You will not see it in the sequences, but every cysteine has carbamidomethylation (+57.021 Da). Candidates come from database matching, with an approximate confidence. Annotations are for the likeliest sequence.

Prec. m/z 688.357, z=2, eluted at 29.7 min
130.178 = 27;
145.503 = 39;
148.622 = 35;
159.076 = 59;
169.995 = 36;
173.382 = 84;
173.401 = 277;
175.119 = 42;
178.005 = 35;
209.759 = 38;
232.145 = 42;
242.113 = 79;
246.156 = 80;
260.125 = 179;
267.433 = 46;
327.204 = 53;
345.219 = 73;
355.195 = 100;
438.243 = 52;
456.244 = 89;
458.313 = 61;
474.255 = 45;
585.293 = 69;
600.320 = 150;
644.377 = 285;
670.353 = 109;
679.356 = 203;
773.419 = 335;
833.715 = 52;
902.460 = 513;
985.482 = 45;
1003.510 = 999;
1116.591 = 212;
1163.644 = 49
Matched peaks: 159.076: b2, 175.119: y1, 242.113: b3-H2O, 246.156: y2, 260.125: b3, 345.219: y3, 355.195: b4-H2O, 456.244: b5-H2O, 458.313: y4, 474.255: b5, 585.293: b6-H2O, 600.320: y11-H2O 2+, 644.377: y6, 679.356: precursor-H2O 2+, 773.419: y7, 902.460: y8, 985.482: y9-H2O, 1003.510: y9, 1116.591: y10
Peptide: TGTLTEEGEIVAR
Probability: 0.99
Modifications: none
Elemental formula: C57H98N16O23
Theoretical neutral mass: 1374.6991 Da
Bonds covered: 10 of 12
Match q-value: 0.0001
Source protein: HTH-type transcriptional regulator GltC (gltC1, A0A0D8FUU1)
Protein's organism: Ferrimicrobium acidiphilum
Neutral mass: 1374.699 Da
Residues whose order the peaks leave open: T1-G2, G8-E9

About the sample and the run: In terms of species, the sample is from Ferrimicrobium acidiphilum DSM 19497. Recorded for this sample: run type: fraction series; strain: DSM 19497; material: cells; fraction: basic reverse phase fraction 02. The protease used was trypsin. The instrument was Orbitrap Fusion, and the fragmentation method was HCD.